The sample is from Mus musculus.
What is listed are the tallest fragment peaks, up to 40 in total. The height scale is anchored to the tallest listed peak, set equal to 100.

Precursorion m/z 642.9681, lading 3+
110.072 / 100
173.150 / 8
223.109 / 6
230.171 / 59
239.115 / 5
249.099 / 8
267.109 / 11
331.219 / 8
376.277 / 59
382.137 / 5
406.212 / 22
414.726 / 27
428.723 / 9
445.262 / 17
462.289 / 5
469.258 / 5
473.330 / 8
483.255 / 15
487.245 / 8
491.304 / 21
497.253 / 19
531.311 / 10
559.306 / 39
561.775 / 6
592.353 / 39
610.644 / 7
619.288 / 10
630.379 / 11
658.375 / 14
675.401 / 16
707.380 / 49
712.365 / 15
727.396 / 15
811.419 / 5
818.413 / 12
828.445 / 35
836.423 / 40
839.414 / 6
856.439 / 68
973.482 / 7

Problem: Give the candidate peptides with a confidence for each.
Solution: (+229.16)-TNNVS(+79.97)EHEDTDK(+229.16) (almost certain, 99%)

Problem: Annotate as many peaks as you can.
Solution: {"y1": 376.28, "y2": 491.30, "y3": 592.35, "y4": 707.38, "y5": 836.42, "y6": 973.48, "y6++": 487.25, "b1": 331.22, "b2": 445.26, "b3": 559.31, "b4": 658.38, "y5-H2O": 818.41, "b5-H3PO4": 727.40, "b6-H3PO4": 856.44, "b7-H3PO4++": 497.25, "b8-H3PO4++": 561.78, "b9-H3PO4++": 619.29, "a3": 531.31, "a4": 630.38, "EH-CO internal": 239.12, "EH-H2O internal": 249.10, "EH internal": 267.11, "HED internal": 382.14, "imm H": 110.07, "intact tag": 230.17}

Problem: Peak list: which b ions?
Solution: b1, b2, b3 and b4.